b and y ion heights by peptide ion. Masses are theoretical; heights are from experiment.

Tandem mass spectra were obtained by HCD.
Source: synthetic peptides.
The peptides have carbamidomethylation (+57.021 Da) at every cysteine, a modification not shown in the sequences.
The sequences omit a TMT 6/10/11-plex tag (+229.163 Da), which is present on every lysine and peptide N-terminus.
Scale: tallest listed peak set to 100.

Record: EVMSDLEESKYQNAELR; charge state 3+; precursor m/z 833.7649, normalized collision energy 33
-----
175.119=50 y(1)
288.203=78 y(2)
359.213=39 b(1)
458.281=28 b(2)
488.283=6 y(4)
589.322=22 b(3)
669.372=17 y(9)++
676.354=11 b(4)
730.384=6 y(6)
733.894=28 y(10)++
791.381=100 b(5)
798.415=33 y(11)++
803.924=22 b(10)++
854.957=61 y(12)++
885.455=17 b(11)++
904.465=11 b(6)
949.484=22 b(12)++
955.987=11 y(14)++
1021.507=22 y(15)++
1033.507=11 b(7)
1042.025=22 b(14)++
1071.041=33 y(16)++
1106.546=44 b(15)++
1162.550=22 b(8)
-----

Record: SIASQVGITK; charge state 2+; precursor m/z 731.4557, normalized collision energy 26
-----
317.202=26 b(1)
376.276=32 y(1)
430.286=39 b(2)
477.323=63 y(2)
501.323=45 b(3)
588.355=7 b(4)
590.407=7 y(3)
647.429=100 y(4)
716.414=49 b(5)
746.497=52 y(5)
815.482=96 b(6)
872.504=20 b(7)
874.556=19 y(6)
961.588=43 y(7)
985.588=54 b(8)
1032.625=44 y(8)
1086.636=20 b(9)
1145.709=27 y(9)
-----

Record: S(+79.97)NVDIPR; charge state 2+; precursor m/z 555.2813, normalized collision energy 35
-----
175.119=24 y(1)
272.172=28 y(2)
385.256=100 y(3)
397.169=8 b(1)
500.283=8 y(4)
511.211=1 b(2)
599.351=2 y(5)
610.280=6 b(3)
713.394=8 y(6)
725.307=34 b(4)
838.391=10 b(5)
-----

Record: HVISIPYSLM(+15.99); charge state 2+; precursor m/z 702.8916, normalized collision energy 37
-----
166.053=75 y(1)
279.137=25 y(2)
366.169=7 y(3)
367.229=33 b(1)
390.252=3 b(5)++
438.779=2 b(6)++
466.298=48 b(2)
529.233=2 y(4)
579.382=45 b(3)
626.285=14 y(5)
666.414=100 b(4)
779.498=63 b(5)
876.550=3 b(6)
1039.614=5 b(7)
1126.646=3 b(8)
-----

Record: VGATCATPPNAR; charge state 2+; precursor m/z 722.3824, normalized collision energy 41
-----
175.119=65 y(1)
246.156=17 y(2)
329.239=55 b(1)
360.199=4 y(3)
386.260=41 b(2)
457.297=37 b(3)
554.305=100 y(5)
558.345=33 b(4)
655.352=14 y(6)
718.376=58 b(5)
726.389=17 y(7)
789.413=58 b(6)
886.420=17 y(8)
890.460=49 b(7)
987.468=18 y(9)
1058.505=10 y(10)
1115.526=59 y(11)
1198.609=4 b(10)
-----

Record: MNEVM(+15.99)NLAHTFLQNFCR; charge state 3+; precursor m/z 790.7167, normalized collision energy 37
-----
175.119=32 y(1)
335.150=13 y(2)
361.211=7 b(1)
475.254=16 b(2)
482.218=8 y(3)
596.261=15 y(4)
604.296=64 b(3)
611.793=23 y(9)++
703.365=64 b(4)
724.320=29 y(5)
837.404=48 y(6)
850.400=28 b(5)
964.443=38 b(6)
984.472=80 y(7)
1077.527=21 b(7)
1085.520=100 y(8)
1148.564=22 b(8)
1222.579=44 y(9)
1293.616=24 y(10)
-----

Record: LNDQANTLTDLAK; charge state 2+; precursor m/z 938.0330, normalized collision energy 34
-----
343.254=37 b(1)
376.276=65 y(1)
447.313=37 y(2)
457.297=19 b(2)
560.397=76 y(3)
572.324=100 b(3)
675.424=15 y(4)
700.383=20 b(4)
771.420=16 b(5)
776.472=21 y(5)
885.463=13 b(6)
889.556=11 y(6)
986.510=10 b(7)
990.603=8 y(7)
1099.594=8 b(8)
1104.646=10 y(8)
1175.683=8 y(9)
1200.642=4 b(9)
1303.742=15 y(10)
1315.669=22 b(10)
1418.769=4 y(11)
1428.753=5 b(11)
1499.790=5 b(12)
1532.812=5 y(12)
-----

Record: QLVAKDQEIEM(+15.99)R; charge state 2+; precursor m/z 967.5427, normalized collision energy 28
-----
175.119=42 y(1)
322.154=67 y(2)
358.229=55 b(1)
451.197=7 y(3)
471.313=44 b(2)
557.355=9 b(6)++
564.281=24 y(4)
570.381=46 b(3)
641.418=20 b(4)
682.856=7 y(9)++
685.906=7 b(8)++
742.448=5 b(9)++
788.932=9 y(11)++
806.969=8 b(10)++
821.382=82 y(6)
880.487=9 b(11)++
998.676=17 b(5)
1113.703=100 b(6)
1241.762=5 b(7)
1364.704=8 y(9)
1370.804=15 b(8)
1576.857=6 y(11)
1612.931=12 b(10)
-----

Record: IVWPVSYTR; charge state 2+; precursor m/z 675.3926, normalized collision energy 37
-----
175.119=47 y(1)
276.167=7 y(2)
343.254=100 b(1)
439.230=5 y(3)
442.323=92 b(2)
526.262=9 y(4)
625.330=5 y(5)
628.402=83 b(3)
722.383=72 y(6)
725.455=5 b(4)
824.523=19 b(5)
908.462=58 y(7)
911.555=17 b(6)
1007.531=83 y(8)
1074.619=3 b(7)
-----

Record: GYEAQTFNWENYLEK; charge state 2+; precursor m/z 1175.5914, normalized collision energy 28
-----
376.276=100 y(1)
450.255=30 b(2)
505.318=64 y(2)
579.298=59 b(3)
618.402=42 y(3)
650.335=54 b(4)
778.393=59 b(5)
879.441=33 b(6)
895.509=39 y(5)
1024.551=37 y(6)
1026.509=42 b(7)
1140.552=34 b(8)
1210.631=25 y(7)
1324.673=41 y(8)
1326.632=35 b(9)
1455.674=31 b(10)
1471.742=38 y(9)
1572.790=28 y(10)
-----

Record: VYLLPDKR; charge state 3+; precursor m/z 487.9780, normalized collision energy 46
-----
175.119=43 y(1)
266.692=77 y(2)++
329.239=75 b(1)
372.732=3 y(4)++
429.274=1 y(5)++
485.816=1 y(6)++
492.302=100 b(2)
532.377=22 y(2)
567.348=4 y(7)++
605.386=39 b(3)
647.404=1 y(3)
718.470=8 b(4)
744.457=9 y(4)
857.541=3 y(5)
930.550=2 b(6)
970.625=2 y(6)
1133.688=3 y(7)
-----

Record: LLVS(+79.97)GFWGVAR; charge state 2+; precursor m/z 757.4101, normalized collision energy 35
-----
175.119=25 y(1)
246.156=5 y(2)
343.254=100 b(1)
402.246=8 y(4)
456.338=77 b(2)
555.407=12 b(3)
588.325=7 y(5)
792.415=18 y(7)
926.495=2 b(6)
959.414=2 y(8)
-----

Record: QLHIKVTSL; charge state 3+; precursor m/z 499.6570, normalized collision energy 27
-----
110.071=14 H immonium
132.102=7 y(1)
219.134=26 y(2)
304.690=100 b(3)++
320.182=10 y(3)
358.229=7 b(1)
361.232=29 b(4)++
419.250=7 y(4)
445.300=7 y(6)++
471.313=26 b(2)
513.829=7 y(7)++
539.860=90 b(5)++
589.395=38 b(6)++
608.372=38 b(3)
639.919=19 b(7)++
683.435=10 b(8)++
776.508=36 y(5)
889.592=21 y(6)
-----